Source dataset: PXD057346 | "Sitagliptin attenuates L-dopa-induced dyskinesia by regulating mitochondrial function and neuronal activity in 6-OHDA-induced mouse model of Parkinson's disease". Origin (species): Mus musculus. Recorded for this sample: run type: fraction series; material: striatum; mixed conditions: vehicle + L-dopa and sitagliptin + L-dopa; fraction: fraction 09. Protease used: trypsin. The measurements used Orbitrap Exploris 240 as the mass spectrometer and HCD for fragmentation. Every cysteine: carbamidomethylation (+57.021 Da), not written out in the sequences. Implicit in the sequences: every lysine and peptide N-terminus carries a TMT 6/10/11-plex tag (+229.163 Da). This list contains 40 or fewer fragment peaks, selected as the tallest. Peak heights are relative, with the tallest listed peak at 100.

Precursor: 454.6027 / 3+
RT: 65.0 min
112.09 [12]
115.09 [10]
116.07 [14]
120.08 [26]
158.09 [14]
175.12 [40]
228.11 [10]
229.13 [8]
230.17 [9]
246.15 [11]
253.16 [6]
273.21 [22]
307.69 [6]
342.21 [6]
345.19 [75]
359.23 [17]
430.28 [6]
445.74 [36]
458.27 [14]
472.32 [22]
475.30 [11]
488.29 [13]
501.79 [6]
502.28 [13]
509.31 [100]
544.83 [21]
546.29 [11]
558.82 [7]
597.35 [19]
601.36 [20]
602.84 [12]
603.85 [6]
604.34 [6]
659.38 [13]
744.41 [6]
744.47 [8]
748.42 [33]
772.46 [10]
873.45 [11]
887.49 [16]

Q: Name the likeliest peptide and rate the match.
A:
#1 DIRFELLAR (confidence 0.99)

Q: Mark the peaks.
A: Imm-R-NH3 at 112.09, Imm-F at 120.08, y1-NH3 at 158.09, y1 at 175.12, y2-NH3 at 229.13, whole tag at 230.17, y2 at 246.15, b3^2 at 307.69, y3-NH3 at 342.21, b1 at 345.19, y3 at 359.23, a2 at 430.28, b5^2 at 445.74, b2 at 458.27, y4 at 472.32, b6^2 at 502.28, y8^2 at 509.31, IRFE internal at 546.29, b7^2 at 558.82, b3-NH3 at 597.35, y5 at 601.36, b4-NH3 at 744.41, y6 at 748.42, b5-NH3 at 873.45, y7-NH3 at 887.49

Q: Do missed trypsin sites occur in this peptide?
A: 1, namely after R3.

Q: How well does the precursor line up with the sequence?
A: The calculated value is m/z 454.6083, and the resulting error is -12.2 ppm.